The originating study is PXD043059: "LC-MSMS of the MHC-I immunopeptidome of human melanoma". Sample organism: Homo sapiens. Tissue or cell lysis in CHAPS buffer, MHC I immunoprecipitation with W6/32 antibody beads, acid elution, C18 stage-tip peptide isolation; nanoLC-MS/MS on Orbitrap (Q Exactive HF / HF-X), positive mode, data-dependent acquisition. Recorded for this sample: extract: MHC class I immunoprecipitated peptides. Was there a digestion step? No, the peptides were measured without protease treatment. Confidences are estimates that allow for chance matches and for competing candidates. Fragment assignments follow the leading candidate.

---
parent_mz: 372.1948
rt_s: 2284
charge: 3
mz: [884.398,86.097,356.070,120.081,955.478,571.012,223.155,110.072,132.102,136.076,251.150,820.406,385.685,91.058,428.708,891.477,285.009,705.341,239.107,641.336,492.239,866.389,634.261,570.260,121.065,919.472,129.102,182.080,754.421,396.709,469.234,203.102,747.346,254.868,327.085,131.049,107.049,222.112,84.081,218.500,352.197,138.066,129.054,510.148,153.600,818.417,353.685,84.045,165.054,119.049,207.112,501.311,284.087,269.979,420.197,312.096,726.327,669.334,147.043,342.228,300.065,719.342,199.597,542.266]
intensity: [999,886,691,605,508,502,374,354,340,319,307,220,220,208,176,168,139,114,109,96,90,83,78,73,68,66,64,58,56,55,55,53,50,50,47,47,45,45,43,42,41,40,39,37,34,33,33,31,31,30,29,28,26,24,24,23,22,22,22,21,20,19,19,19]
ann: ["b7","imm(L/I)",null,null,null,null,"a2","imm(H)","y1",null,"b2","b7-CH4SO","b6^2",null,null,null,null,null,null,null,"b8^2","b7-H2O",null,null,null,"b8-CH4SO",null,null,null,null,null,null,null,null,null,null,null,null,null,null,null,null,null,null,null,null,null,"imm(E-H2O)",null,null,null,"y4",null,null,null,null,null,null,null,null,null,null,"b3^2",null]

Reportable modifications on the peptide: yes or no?
Yes - oxidation on M3.

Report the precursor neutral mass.
Result 1113.563 Da; calc: (m/z − 1.00728) × 3.

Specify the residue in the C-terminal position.
Leucine or isoleucine, i.e. L/I.

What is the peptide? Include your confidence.
HIM(+15.99)SERNVL 98%

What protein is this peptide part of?
Serine/threonine-protein kinase Sgk1 (SGK1, O00141), residues 142 to 150.

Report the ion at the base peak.
mz=884.398; ion=b7; description=the first 7 residues (HIMSERN), charge 1+